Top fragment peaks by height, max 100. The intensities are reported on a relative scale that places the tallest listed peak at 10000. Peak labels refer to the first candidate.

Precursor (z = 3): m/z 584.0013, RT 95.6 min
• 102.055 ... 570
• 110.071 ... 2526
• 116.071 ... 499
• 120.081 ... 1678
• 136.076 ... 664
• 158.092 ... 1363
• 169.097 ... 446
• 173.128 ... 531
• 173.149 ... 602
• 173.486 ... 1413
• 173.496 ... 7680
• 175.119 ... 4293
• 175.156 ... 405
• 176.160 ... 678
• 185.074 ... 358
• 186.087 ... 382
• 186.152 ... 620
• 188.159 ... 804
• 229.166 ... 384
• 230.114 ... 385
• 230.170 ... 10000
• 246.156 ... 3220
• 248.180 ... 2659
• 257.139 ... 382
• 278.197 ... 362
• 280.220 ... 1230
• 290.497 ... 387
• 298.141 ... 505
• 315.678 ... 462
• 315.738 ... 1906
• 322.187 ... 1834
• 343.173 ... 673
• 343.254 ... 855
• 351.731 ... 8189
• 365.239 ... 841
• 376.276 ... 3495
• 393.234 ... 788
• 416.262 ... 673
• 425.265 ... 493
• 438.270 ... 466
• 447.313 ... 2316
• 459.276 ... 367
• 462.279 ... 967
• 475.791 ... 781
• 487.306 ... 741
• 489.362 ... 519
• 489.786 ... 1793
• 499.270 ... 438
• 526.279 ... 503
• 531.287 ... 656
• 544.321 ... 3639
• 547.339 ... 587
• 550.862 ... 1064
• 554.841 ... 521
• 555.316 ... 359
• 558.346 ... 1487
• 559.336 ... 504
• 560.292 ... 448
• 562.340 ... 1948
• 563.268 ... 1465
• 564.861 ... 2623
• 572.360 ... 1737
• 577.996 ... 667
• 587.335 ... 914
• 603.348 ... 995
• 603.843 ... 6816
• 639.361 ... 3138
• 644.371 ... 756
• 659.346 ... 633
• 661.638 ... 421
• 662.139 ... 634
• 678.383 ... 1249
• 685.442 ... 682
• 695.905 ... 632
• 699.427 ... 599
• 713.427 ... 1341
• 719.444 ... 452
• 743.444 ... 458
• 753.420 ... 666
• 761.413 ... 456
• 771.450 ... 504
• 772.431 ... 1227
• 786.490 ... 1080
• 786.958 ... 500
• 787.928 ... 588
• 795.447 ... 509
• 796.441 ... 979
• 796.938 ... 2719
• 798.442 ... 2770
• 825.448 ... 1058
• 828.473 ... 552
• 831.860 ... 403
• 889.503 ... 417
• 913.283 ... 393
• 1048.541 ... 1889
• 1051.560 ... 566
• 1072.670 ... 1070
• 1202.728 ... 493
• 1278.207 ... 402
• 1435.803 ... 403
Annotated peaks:
| m/z | ion |
|---|---|
| 175.119 | y1 |
| 246.156 | y2 |
| 544.321 | y5 |
| 659.346 | y6 |
| 772.431 | y7 |
| 1048.541 | y9 |
| 351.731 | b2 2+ |
| 425.265 | b3 2+ |
| 489.786 | b4 2+ |
| 603.843 | b6 2+ |
| 639.361 | b7 2+ |
| 695.905 | b8 2+ |
| 158.092 | y1-NH3 |
| 343.173 | y3-NH3 |
| 416.262 | b3-H2O 2+ |
| 577.996 | precursor-H2O 3+ |
| 102.055 | E immonium |
| 120.081 | F immonium |
| 230.170 | whole tag |
ID: (+229.16)-K(+229.16)DFELN(+0.98)ALNAR
Probability: 99%
Also possible: none
Chemical formula: C72[13C]8H130N18[15N]2O23; Calculated monoisotopic mass: 1748.9827 Da; Share of listed intensity explained: 39%; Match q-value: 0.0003; Observed mass: 1748.982 Da; Residues whose order the peaks leave open: K1-D2

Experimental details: The sample under study is from Sus scrofa domesticus. The sample was digested using trypsin. Instrument used: Orbitrap Fusion. Fragmentation used: HCD.